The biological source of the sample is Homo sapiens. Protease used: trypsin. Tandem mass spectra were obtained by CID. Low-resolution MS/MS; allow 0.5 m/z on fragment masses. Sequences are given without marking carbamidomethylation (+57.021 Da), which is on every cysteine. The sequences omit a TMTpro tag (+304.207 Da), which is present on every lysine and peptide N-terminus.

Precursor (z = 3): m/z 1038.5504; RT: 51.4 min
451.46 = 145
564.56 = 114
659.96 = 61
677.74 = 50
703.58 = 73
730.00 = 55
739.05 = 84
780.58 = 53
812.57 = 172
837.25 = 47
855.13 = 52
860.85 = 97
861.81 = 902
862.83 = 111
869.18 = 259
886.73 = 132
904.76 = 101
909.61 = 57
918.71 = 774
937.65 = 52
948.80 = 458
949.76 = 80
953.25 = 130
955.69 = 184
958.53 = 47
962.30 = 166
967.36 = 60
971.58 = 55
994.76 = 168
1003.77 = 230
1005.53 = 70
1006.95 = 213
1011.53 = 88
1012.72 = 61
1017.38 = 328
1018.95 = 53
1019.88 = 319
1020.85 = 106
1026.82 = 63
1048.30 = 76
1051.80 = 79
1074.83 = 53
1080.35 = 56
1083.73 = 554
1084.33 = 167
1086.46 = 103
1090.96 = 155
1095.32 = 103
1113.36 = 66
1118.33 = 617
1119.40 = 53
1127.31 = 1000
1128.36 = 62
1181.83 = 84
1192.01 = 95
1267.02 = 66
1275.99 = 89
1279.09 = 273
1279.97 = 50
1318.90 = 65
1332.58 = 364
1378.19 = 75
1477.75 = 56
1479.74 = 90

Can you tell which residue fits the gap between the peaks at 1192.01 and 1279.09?
The distance between the peaks is 87.08, which fits the residue mass of serine (S), 87.03.

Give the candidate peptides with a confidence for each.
{"SSSSSSQPEHSAM[Oxidation]LVSTAASPSLIK": "very strong"}

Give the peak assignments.
451.46 (y1 or a2) | 564.56 (y2) | 659.96 (b10(2+)) | 677.74 (y3) | 703.58 (b11(2+)) | 730.00 (b12-H2O(2+)) | 739.05 (b12(2+)) | 812.57 (b13(2+)) | 855.13 (y14(2+)) | 861.81 (y5) | 862.83 (y5 M+1) | 869.18 (b14(2+)) | 909.61 (b15-H2O(2+)) | 918.71 (b15(2+)) | 937.65 (b7-H2O) | 948.80 (y6) | 949.76 (y6 M+1) | 953.25 (b16-H2O(2+)) | 955.69 (b7) | 962.30 (b16(2+)) | 967.36 (y16(2+)) | 1003.77 (b17-H2O(2+)) | 1019.88 (y7) | 1020.85 (y7 M+1) | 1048.30 (b18(2+)) | 1074.83 (b19-H2O(2+)) | 1080.35 (y18(2+)) | 1083.73 (b19(2+)) | 1090.96 (y8) | 1118.33 (b20-H2O(2+)) | 1127.31 (b20(2+)) | 1181.83 (b9) | 1192.01 (y9) | 1275.99 (b23(2+)) | 1279.09 (y10) | 1279.97 (y10 M+1) | 1318.90 (b10) | 1332.58 (b24(2+))

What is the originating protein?
Lamina-associated polypeptide 2, isoform alpha (TMPO, P42166), residues 291 to 315.